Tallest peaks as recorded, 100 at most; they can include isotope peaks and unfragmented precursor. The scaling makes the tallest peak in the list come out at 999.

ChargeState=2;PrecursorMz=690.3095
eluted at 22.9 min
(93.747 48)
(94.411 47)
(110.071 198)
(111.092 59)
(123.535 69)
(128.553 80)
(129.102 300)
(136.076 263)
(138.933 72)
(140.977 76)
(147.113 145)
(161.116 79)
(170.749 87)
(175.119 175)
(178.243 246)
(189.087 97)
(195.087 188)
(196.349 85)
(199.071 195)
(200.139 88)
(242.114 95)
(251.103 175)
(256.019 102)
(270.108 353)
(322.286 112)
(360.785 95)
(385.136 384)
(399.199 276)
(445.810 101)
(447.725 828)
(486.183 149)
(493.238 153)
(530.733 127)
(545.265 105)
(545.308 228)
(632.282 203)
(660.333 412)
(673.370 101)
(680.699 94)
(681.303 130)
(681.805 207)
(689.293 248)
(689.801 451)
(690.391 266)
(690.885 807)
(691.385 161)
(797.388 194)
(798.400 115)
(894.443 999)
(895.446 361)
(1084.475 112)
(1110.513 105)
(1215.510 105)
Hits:
* TN[-17.0265]ADTPHDAEVAR (prob. 75%)
Peak identities:
110.071  imm(H)
175.119  y1
199.071  b2
242.114  a3
270.108  b3
385.136  b4
399.199  y7²⁺
447.725  y8²⁺
486.183  b5
545.308  y5
660.333  y6
681.303  precursor-H2O²⁺
681.805  precursor-NH3²⁺
797.388  y7
894.443  y8
895.446  y8 13C
1110.513  y10

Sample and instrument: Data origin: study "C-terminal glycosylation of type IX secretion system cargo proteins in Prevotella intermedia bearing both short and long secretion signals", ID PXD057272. The biological material was derived from Prevotella intermedia ATCC 25611 = DSM 20706. Recorded for this sample: strain: ATCC 25611; medium: brain-heart infusion and tryptic soy broth with hemin, vitamin K and cysteine; time: 24 h growth. The proteins underwent trypsin digestion. Mass spectrometer used: Orbitrap Fusion Lumos.